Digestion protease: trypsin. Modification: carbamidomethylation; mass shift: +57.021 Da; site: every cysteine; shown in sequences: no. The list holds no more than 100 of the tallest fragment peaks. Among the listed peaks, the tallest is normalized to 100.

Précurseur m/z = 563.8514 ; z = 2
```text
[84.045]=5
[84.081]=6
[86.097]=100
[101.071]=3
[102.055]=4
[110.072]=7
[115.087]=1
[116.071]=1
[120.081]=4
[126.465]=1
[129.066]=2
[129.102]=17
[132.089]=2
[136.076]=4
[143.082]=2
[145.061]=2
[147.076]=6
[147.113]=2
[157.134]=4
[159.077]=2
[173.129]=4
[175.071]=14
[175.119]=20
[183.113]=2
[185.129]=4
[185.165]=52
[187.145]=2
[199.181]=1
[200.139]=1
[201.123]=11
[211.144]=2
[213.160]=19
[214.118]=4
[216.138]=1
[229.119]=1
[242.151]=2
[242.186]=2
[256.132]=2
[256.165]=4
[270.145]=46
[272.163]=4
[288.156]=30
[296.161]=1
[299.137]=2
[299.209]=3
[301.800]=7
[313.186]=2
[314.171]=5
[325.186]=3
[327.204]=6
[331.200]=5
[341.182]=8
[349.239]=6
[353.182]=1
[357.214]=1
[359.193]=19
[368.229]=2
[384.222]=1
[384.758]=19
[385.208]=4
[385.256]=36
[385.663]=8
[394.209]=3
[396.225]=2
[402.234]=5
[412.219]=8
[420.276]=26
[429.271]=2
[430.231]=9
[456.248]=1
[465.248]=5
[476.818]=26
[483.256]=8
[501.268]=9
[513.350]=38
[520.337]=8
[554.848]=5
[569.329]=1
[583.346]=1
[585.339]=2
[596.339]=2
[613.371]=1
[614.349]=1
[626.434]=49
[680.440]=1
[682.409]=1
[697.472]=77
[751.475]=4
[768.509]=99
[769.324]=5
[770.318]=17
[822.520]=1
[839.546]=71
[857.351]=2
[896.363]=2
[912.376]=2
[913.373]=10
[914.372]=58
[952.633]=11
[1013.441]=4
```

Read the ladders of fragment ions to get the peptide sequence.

The precursor is at m/z 563.8514, its charge is 2+, and its neutral mass is 1125.688 Da.

y ions, from the C-terminus, starting at water plus a proton (19.018):
y1 175.119: +156.101 = R
y3 385.256: +210.137 = possibly L/I + P (order not shown)
y4 513.350: +128.094 = K
y5 626.434: +113.084 = L/I
y6 697.472: +71.038 = A
y7 768.509: +71.037 = A
y8 839.546: +71.037 = A
y9 952.633: +113.087 = L/I
MH+ minus the last y ion: 174.06 = a mass that would fit S + S

b series, N-terminal residue first, counted from a proton (1.007):
b2 175.071: +174.064 = a mass that would fit S + S
b3 288.156: +113.085 = L/I
b4 359.193: +71.037 = A
b5 430.231: +71.038 = A
b6 501.268: +71.037 = A
b7 614.349: +113.081 = L/I

Putting the steps together: [gap 174.064]LAAALK[gap 210.137]R. This is not a full sequence. Read L as L or I.

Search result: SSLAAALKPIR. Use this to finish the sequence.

SS accounts for the 174.064 gap (calc. 174.064).
PI accounts for the 210.137 gap (calc. 210.137).
Whole peptide: calculated 1125.687 Da, measured 1125.688.

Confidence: almost certain
Identified fragments: 84.081: K-NH3 immonium, 86.097: L/I immonium, 115.087: int. AA-CO, 143.082: int. AA, 147.076: a2, 157.134: int. LA-CO, 173.129: int. SL-CO, 175.071: b2, 175.119: y1, 183.113: int. SL-H2O, 185.129: int. LA, 201.123: int. SL, 211.144: int. PI, 214.118: int. AAA, 242.186: int. LK, 256.165: int. LAA, 270.145: b3-H2O, 272.163: int. SLA, 288.156: b3, 327.204: int. LAAA, 331.200: a4, 341.182: b4-H2O, 349.239: y6++, 359.193: b4, 368.229: y3-NH3, 384.758: y7++, 385.256: y3, 402.234: a5, 412.219: b5-H2O, 420.276: y8++, 430.231: b5, 476.818: y9++, 483.256: b6-H2O, 501.268: b6, 513.350: y4, 520.337: y10++, 554.848: precursor-H2O++, 596.339: b7-H2O, 614.349: b7, 626.434: y5, 680.440: y6-NH3, 697.472: y6, 751.475: y7-NH3, 768.509: y7, 822.520: y8-NH3, 839.546: y8, 952.633: y9